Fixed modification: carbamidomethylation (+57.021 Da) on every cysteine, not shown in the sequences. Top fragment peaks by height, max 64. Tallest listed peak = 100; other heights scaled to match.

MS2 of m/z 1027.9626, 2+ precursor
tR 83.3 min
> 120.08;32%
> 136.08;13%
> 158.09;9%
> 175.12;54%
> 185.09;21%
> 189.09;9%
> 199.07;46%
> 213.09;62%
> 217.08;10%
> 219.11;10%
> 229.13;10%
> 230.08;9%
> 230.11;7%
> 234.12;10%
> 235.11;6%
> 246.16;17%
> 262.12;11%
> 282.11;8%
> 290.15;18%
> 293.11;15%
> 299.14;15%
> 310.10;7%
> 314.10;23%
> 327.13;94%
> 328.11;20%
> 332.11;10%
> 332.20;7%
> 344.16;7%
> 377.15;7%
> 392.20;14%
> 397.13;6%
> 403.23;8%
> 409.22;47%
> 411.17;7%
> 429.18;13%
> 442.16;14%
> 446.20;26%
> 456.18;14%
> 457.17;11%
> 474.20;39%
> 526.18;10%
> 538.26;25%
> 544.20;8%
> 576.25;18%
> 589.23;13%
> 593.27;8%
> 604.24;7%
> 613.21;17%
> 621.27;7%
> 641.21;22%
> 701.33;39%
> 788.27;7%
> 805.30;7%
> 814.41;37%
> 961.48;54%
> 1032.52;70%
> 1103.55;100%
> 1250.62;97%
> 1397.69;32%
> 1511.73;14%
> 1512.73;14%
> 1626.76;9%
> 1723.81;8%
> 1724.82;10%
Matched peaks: imm(F) (120.08), imm(Y) (136.08), y1-NH3 (158.09), y1 (175.12), int. DP-CO (185.09), a2 (189.09), b2-H2O (199.07), int. DP (213.09), b2 (217.08), int. FA (219.11), y2-NH3 (229.13), int. DN (230.08), int. NF-CO (234.12), int. YA (235.11), y2 (246.16), int. NF (262.12), int. FAA (290.15), int. YE (293.11), b3-H2O (314.10), int. PDN (327.13), b3 (332.11), int. AFL (332.20), int. DNF (377.15), y3-NH3 (392.20), int. AAFL (403.23), y3 (409.22), int. DPDN (442.16), int. PDNF (474.20), b5-H2O (526.18), y4 (538.26), int. PDNFF (621.27), b6-NH3 (641.21), y5 (701.33), b7-NH3 (788.27), b7 (805.30), y6 (814.41), y7 (961.48), y8 (1032.52), y9 (1103.55), y10 (1250.62), y11 (1397.69), y12 (1511.73), y12 isotope (1512.73), y13 (1626.76), y14 (1723.81), y14 isotope (1724.82)
Leading candidate: DTDPDNFFAAFLYEYAR
Match confidence: very strong
Elemental formula: C96H127N21O30 | Calculated monoisotopic mass: 2053.9058 Da | Backbone bonds with an ion: 15 of 16 | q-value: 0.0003 | Stretches of unproven order: D1-T2

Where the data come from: Peptides were produced with trypsin as the protease. Mass spectrometer: Q Exactive. Fragmentation method: HCD.